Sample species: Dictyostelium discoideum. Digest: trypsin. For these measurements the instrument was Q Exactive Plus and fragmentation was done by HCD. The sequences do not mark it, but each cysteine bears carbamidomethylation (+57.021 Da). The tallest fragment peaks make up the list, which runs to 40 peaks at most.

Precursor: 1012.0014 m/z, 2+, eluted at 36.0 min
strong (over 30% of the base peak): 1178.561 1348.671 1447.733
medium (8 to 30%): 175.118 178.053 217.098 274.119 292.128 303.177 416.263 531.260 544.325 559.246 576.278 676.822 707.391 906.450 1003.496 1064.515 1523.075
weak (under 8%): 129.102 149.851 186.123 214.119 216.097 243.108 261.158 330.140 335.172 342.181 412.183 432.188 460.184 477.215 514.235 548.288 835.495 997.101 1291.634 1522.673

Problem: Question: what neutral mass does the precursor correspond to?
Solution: 2021.988 Da = 2 × (m/z − 1.00728).

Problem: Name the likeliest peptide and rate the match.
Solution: FSGANVVGLNNNEYQIQR [0.99]

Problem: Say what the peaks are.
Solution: 175.118 y1; 186.123 int. NV-CO; 214.119 int. NV; 216.097 int. SGA; 217.098 b2-H2O; 243.108 int. GAN; 274.119 b3-H2O; 292.128 b3; 303.177 y2; 330.140 int. SGAN; 416.263 y3; 460.184 b5-NH3; 477.215 b5; 544.325 y4; 548.288 a6; 559.246 b6-NH3; 576.278 b6; 707.391 y5; 1003.496 precursor-NH3^2; 1064.515 y8; 1178.561 y9; 1291.634 y10; 1348.671 y11; 1447.733 y12

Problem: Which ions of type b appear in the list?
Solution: b3, b5 and b6.

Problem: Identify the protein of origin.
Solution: Probable cycloartenol-C-24-methyltransferase 1 (smt1, Q54I98), residues 132 to 149.

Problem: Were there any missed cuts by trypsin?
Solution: Missed cleavages: none.

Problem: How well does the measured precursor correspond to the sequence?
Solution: Calculation gives m/z 1012.0032, hence an error of -1.8 ppm.